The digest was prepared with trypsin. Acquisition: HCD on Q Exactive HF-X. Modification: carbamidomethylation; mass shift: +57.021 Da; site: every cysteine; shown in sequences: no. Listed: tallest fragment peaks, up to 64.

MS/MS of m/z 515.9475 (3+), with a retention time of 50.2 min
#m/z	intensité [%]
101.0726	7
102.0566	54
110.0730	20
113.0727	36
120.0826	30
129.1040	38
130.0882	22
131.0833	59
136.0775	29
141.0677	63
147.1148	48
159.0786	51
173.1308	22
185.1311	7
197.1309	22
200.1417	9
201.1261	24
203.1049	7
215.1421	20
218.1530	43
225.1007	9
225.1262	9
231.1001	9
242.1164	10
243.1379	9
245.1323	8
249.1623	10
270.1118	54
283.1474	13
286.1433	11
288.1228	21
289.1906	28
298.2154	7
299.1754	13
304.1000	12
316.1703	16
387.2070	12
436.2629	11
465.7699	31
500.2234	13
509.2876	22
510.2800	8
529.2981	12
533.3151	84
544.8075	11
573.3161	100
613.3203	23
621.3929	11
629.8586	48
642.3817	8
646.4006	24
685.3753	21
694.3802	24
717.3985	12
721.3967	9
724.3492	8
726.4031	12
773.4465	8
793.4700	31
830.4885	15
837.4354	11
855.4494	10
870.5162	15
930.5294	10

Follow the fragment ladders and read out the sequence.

The precursor's neutral mass is 1544.821 Da, given m/z 515.9475 and charge 3+.

From a start of water plus a proton (19.018), the y ions read from the C-terminal end:
y1 147.1148: +128.0970 = K
y2 218.1530: +71.0382 = A
y3 289.1906: +71.0376 = A
y4 436.2629: +147.0723 = F
y5 533.3151: +97.0522 = P
y6 646.4006: +113.0855 = L/I
y7 793.4700: +147.0694 = F
y8 930.5294: +137.0594 = H
Last y ion to MH+: 615.30 = a gap of unknown composition

For the b series, read from the N-terminus and start from a proton (1.007):
b2 159.0786: +158.0713 = a gap consistent with A + S, or G + T
b3 288.1228: +129.0442 = E

b 288.1228 plus y 930.5294 differs from the neutral mass plus two protons by 328.18 = a gap of unknown composition

What the steps support is [gap 158.0713]E[gap 328.18]HFLPFAAK; they leave the rest open. Each L may be isoleucine.

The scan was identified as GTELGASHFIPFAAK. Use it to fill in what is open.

- GT: calculated 158.069, observed 158.0713
- LGAS: calculated 328.175, observed 328.18
Peptide mass: 1544.799 Da (calculated).

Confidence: 99%
Peak labels:
mz,ion
573.32,y11(2+)
533.32,y5
141.07,b2-H2O
131.08,a2
270.11,b3-H2O
102.06,Imm-E
159.08,b2
147.11,y1
629.86,y12(2+)
218.15,y2
129.10,y1-H2O
793.47,y7
465.77,y8(2+)
120.08,Imm-F
289.19,y3
694.38,y13(2+)
646.40,y6
201.13,y2-NH3
509.29,y9(2+)
130.09,y1-NH3
288.12,b3
685.38,y13-H2O(2+)
215.14,int(EL-CO)
110.07,Imm-H
316.17,int(PFA)
387.21,int(PFAA)
436.26,y4
544.81,y10(2+)
930.53,y8
225.13,int(EL-H2O)
243.14,int(EL)
200.14,y2-H2O
225.10,int(SH)
231.10,int(TE)
245.13,int(PF)
203.10,int(TE-CO)